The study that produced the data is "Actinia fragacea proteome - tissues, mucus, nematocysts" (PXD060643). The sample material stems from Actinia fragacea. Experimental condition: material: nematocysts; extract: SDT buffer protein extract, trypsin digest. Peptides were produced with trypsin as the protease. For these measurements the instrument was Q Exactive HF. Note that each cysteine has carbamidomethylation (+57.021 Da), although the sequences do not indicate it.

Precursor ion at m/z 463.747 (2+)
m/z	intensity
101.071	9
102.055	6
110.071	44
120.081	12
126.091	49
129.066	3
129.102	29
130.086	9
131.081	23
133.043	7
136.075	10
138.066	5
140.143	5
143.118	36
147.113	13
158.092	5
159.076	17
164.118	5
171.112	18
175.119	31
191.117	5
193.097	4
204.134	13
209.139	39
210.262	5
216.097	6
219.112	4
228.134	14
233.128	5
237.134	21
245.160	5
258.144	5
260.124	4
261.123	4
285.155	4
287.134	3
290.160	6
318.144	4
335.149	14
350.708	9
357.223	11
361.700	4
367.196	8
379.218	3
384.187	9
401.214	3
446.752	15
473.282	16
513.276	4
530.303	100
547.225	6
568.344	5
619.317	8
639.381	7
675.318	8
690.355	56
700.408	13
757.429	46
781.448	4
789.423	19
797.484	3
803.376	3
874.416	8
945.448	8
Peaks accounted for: y6+ 690.355 | immonium H 110.071 | a2+ 209.139 | y1+ 175.119 | b2+ 237.134 | y7+ 789.423 | immonium F 120.081 | y3-NH3+ 384.187 | y5+ 619.317 | b3-H2O+ 290.160 | immonium E 102.055 | y1-NH3+ 158.092 | y3+ 401.214 | y2-NH3+ 287.134
Putative peptide: HVAFAPER (confidence 99%)
Formula: C42H63N13O11
Calculated mass: 925.4770 Da
Bond coverage: 5 of 7
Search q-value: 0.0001
Protein: glutamate carboxypeptidase II (LOC116287417, A0A6P8HBS9)
Protein positions: 704-711